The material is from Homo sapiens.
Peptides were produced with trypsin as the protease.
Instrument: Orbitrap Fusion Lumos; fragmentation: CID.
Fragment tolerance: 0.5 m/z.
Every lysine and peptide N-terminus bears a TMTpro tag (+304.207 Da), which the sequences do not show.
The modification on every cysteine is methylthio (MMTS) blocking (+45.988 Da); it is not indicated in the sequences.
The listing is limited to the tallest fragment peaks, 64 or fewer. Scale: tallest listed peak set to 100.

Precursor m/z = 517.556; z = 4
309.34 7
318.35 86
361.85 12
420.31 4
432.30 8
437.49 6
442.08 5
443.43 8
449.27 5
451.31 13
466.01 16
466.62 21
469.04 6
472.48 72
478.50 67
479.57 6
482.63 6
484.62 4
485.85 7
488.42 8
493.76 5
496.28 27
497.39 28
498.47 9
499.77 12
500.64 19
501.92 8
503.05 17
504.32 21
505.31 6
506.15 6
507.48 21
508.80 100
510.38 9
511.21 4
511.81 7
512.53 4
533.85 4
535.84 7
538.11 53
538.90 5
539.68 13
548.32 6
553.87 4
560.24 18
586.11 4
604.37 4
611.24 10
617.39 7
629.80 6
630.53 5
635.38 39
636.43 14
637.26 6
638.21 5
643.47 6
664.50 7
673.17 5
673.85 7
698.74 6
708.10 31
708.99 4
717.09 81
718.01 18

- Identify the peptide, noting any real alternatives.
  KHAEPSSSPSK
ID confidence: near certain

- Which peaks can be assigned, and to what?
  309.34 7 unknown
318.35 86 y3^2
361.85 12 y4^2
420.31 4 unknown
432.30 8 unknown
437.49 6 unknown
442.08 5 unknown
443.43 8 unknown
449.27 5 unknown
451.31 13 y1
466.01 16 unknown
466.62 21 unknown
469.04 6 unknown
472.48 72 unknown
478.50 67 b8^3
479.57 6 unknown
482.63 6 unknown
484.62 4 unknown
485.85 7 unknown
488.42 8 y7-H2O^2
493.76 5 unknown
496.28 27 unknown
497.39 28 y7^2
498.47 9 unknown
499.77 12 unknown
500.64 19 unknown
501.92 8 unknown
503.05 17 unknown
504.32 21 unknown
505.31 6 unknown
506.15 6 unknown
507.48 21 unknown
508.80 100 unknown
510.38 9 unknown
511.21 4 unknown
511.81 7 unknown
512.53 4 unknown
533.85 4 unknown
535.84 7 unknown
538.11 53 y2 or b4^2
538.90 5 unknown
539.68 13 unknown
548.32 6 unknown
553.87 4 unknown
560.24 18 unknown
586.11 4 unknown
604.37 4 unknown
611.24 10 unknown
617.39 7 unknown
629.80 6 unknown
630.53 5 unknown
635.38 39 y3
636.43 14 y3+i
637.26 6 unknown
638.21 5 unknown
643.47 6 unknown
664.50 7 unknown
673.17 5 unknown
673.85 7 unknown
698.74 6 unknown
708.10 31 b8-H2O^2
708.99 4 unknown
717.09 81 b8^2
718.01 18 unknown

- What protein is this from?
  USP6 N-terminal-like protein (USP6NL, Q92738), residues 588 to 598.

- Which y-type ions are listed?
  y1, y3, y4 and y7.